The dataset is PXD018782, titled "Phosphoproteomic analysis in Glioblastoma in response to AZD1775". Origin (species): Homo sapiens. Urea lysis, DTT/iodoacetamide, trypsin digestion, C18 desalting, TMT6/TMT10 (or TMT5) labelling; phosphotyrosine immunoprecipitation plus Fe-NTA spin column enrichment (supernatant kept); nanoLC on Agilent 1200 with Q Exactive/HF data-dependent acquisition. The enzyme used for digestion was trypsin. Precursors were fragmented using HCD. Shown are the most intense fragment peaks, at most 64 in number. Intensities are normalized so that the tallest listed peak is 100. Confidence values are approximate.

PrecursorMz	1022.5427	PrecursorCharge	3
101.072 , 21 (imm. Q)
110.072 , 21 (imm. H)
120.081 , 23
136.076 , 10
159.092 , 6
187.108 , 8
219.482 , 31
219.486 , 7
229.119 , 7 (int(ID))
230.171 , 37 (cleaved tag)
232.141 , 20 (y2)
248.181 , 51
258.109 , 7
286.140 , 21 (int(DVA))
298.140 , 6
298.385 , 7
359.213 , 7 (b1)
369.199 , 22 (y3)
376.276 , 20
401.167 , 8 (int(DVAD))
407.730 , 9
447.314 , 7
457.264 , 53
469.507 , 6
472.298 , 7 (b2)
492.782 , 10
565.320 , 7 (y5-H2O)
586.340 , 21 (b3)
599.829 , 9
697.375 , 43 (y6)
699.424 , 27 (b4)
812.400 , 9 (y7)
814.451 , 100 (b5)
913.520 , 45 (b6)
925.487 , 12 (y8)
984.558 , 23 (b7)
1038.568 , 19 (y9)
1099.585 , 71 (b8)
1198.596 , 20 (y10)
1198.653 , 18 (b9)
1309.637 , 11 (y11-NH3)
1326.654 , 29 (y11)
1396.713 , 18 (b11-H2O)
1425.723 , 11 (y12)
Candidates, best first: {"(+229.16)-ELNIDVADVESLLVQC(+57.02)ILDNTIHGR": "high"}
Modifications: a TMT 6/10/11-plex tag on the N-terminus and carbamidomethylation on C16; Calculated mass: 3064.6066 Da; Precursor error: -0.1 ppm; Bond coverage: 18 of 24; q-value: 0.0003; Taxon: Homo sapiens; Measured neutral mass: 3064.606 Da